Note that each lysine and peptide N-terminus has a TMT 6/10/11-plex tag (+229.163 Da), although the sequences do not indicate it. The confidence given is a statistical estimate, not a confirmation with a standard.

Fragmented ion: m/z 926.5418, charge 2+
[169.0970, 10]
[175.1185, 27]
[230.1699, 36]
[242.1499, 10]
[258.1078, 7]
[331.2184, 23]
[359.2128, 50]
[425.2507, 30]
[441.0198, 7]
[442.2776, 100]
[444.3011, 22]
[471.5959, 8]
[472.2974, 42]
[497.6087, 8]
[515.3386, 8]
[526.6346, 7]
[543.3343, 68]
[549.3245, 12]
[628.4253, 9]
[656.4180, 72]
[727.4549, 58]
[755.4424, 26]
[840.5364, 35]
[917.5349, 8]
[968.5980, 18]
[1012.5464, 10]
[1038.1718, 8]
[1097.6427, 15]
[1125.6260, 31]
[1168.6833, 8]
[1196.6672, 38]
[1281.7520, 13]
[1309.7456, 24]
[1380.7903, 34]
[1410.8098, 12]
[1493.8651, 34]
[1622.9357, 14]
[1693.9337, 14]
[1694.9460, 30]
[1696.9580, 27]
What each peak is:
- y1, 175.1185
- y4, 442.2776
- y7, 755.4424
- y9, 1012.5464
- y10, 1125.6260
- y11, 1196.6672
- y12, 1309.7456
- y13, 1380.7903
- y14, 1493.8651
- b1, 359.2128
- b2, 472.2974
- b3, 543.3343
- b4, 656.4180
- b5, 727.4549
- b6, 840.5364
- b7, 968.5980
- b8, 1097.6427
- b9, 1168.6833
- b10, 1281.7520
- b11, 1410.8098
- y4-NH3, 425.2507
- a1, 331.2184
- a2, 444.3011
- a3, 515.3386
- a4, 628.4253
- parent-H2O 2+, 917.5349
- int PA, 169.0970
- int LQ, 242.1499
- int QE, 258.1078
- cleaved tag, 230.1699
Rank 1: ELALALQEALEPAVR (99%)
Elemental formula: C80[13C]4H143N20[15N]O25
Theoretical neutral mass: 1851.0669 Da
Precursor error: +1.2 ppm
Share of listed intensity explained: 87%
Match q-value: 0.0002

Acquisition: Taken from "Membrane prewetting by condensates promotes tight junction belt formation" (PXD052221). The sample was taken from Canis lupus familiaris. Recorded for this sample: strain: MDCK-II. The protease used was trypsin. The instrument used was Orbitrap Fusion Lumos.